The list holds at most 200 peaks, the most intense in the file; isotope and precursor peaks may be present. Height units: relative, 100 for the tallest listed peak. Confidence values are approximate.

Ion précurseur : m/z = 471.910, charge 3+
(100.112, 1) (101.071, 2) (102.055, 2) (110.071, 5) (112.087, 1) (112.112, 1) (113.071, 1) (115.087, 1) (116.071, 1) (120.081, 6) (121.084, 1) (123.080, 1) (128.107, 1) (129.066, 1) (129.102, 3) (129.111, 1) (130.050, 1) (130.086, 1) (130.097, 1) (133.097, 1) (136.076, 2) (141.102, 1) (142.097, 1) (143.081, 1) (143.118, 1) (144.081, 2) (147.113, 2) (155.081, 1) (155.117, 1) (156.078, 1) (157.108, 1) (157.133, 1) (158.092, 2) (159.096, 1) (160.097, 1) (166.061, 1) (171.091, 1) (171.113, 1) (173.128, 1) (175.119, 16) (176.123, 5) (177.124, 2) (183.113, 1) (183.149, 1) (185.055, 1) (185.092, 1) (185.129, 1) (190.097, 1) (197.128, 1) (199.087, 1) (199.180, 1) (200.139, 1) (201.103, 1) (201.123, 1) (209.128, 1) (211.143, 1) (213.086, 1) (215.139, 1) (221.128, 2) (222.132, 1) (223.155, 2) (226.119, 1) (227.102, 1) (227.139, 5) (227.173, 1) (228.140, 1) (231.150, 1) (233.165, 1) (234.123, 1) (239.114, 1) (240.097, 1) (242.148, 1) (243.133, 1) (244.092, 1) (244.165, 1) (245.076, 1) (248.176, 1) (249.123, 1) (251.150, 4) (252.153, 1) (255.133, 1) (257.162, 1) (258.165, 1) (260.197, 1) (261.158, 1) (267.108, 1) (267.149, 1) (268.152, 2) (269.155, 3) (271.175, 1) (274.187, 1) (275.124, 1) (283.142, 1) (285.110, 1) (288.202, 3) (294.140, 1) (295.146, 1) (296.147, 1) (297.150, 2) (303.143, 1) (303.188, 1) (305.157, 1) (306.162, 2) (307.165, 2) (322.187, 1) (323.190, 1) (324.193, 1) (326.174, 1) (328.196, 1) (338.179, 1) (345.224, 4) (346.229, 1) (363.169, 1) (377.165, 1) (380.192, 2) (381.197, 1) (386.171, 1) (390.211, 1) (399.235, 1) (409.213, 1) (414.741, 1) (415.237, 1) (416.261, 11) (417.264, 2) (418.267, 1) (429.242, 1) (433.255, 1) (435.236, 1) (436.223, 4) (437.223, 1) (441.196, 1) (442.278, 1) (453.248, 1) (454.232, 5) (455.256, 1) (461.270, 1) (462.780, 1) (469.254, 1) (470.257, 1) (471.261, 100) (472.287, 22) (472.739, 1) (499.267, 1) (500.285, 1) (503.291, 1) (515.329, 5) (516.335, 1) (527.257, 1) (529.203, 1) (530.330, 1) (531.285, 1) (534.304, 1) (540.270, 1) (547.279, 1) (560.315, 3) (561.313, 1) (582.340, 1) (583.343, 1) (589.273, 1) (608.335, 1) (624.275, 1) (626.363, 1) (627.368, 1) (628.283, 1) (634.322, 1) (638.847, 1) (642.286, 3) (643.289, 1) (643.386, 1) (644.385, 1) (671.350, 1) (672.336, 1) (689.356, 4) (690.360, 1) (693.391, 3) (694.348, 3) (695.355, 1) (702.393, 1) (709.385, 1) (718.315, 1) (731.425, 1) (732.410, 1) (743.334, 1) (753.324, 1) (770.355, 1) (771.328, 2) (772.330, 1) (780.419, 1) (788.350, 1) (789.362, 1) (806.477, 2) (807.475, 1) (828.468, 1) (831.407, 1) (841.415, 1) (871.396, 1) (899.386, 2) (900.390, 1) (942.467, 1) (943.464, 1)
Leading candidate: LHEFDEQVAAVR (very strong)
PTMs: none
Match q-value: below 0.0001
Precursor neutral mass: 1412.708 Da
Stretches of unproven order: L1-H2
Fragment assignments: 175.119 y1, 416.261 y4, 120.081 imm(F), 176.123 y1 13C, 515.329 y5, 110.071 imm(H), 251.150 b2, 345.224 y3, 642.286 b5, 158.092 y1-NH3, 102.055 imm(E), 223.155 a2, 380.192 b3, 417.264 y4 13C, 899.386 b7, 101.071 imm(Q), 771.328 b6, 121.084 imm(F) 13C, 274.187 y2, 257.162 y2-NH3, 112.087 imm(R-NH3), 516.335 y5 13C, 626.363 y6-NH3, 643.289 b5 13C, 527.257 b4, 900.390 b7 13C, 772.330 b6 13C, 159.096 y1-NH3 13C, 242.148 internal-VAA, 399.235 y4-NH3, 529.203 internal-HEFD, 381.197 b3 13C, 252.153 b2 13C, 643.386 y6, 499.267 a4, 328.196 y3-NH3, 441.196 b7-H2O++, 624.275 b5-H2O, 386.171 b6++, 753.324 b6-H2O, 743.334 a6, 157.108 y1-H2O, 258.165 y2-NH3 13C, 644.385 y6 13C, 871.396 a7, 346.229 y3 13C, 627.368 y6-NH3 13C, 418.267 y4 13C2, 377.165 b6-H2O++

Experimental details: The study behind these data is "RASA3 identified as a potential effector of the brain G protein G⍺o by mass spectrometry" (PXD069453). The sample material stems from Mus musculus. Sample details: material: whole brain lysate immunoprecipitate; treatment: anti-Gαo IP, GTPγS; dose: 100 µM nucleotide; extract: gel plug in-gel tryptic digest. The proteins were cleaved with trypsin. Instrument: Q Exactive Plus.